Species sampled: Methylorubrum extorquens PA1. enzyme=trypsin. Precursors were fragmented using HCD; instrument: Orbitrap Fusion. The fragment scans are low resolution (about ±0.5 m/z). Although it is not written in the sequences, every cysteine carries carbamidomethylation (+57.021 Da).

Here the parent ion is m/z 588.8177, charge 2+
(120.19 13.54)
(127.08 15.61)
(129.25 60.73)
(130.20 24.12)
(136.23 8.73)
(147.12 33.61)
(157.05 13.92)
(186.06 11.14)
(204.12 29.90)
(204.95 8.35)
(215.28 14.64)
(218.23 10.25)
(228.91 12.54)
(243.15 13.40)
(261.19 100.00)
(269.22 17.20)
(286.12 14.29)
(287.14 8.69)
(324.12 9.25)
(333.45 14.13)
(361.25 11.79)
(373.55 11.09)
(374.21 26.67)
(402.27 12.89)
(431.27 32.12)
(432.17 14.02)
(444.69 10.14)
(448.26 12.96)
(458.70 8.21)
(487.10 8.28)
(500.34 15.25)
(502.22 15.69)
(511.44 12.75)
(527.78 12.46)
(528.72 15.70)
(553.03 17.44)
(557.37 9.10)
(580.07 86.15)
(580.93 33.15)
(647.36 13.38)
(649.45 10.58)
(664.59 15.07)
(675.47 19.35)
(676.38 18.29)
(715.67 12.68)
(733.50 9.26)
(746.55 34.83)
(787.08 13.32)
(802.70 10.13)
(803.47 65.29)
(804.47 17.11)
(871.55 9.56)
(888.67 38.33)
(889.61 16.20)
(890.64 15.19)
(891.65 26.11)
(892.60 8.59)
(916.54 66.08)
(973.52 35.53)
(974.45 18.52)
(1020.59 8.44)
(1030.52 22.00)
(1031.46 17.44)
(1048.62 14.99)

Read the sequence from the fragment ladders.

Converting the precursor at m/z 588.8177 (2+) to neutral mass gives 1175.621 Da.

From a start of water plus a proton (19.018), the y ions read from the C-terminal end:
y1 147.12: +128.10 = K/Q
y2 204.12: +57.00 = G
y3 261.19: +57.07 = G
y4 374.21: +113.02 = L/I
y5 431.27: +57.06 = G
y6 502.22: +70.95 = A
y7 649.45: +147.23 = F
y? 1020.59: +371.14 = residues not identified by this step
Whole peptide (MH+) minus the last y ion: 156.04 = R

The b-ion series, read from the N-terminus, with a start of 1.007 (one proton):
b? 675.47: +674.46 = residues not identified by this step
b? 746.55: +71.08 = A
b? 803.47: +56.92 = G
b? 916.54: +113.07 = L/I
b? 973.52: +56.98 = G
b? 1030.52: +57.00 = G
MH+ minus water minus the last b ion: 128.10 = K/Q

What the steps support is R[371.14 Da]FAGLGG(K/Q); they leave the rest open. L stands for leucine or isoleucine, which have the same mass.

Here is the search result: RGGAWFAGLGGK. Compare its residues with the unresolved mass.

371.14: GGAW, 371.159 by calculation
Peptide mass: 1175.620 Da (calculated).

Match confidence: 99%
Peaks accounted for:
147.12  y1
204.12  y2
261.19  y3
374.21  y4
431.27  y5
502.22  y6
649.45  y7
1020.59  y11
675.47  b6
746.55  b7
803.47  b8
916.54  b9
973.52  b10
1030.52  b11
324.12  b4-H2O
500.34  a5
647.36  a6
129.25  a1 or y1-H2O
186.06  y2-H2O or a2
243.15  a3 or y3-H2O
580.07  precursor-H2O++
120.19  imm(F)
804.47  b8 isotope
974.45  b10 isotope
1031.46  b11 isotope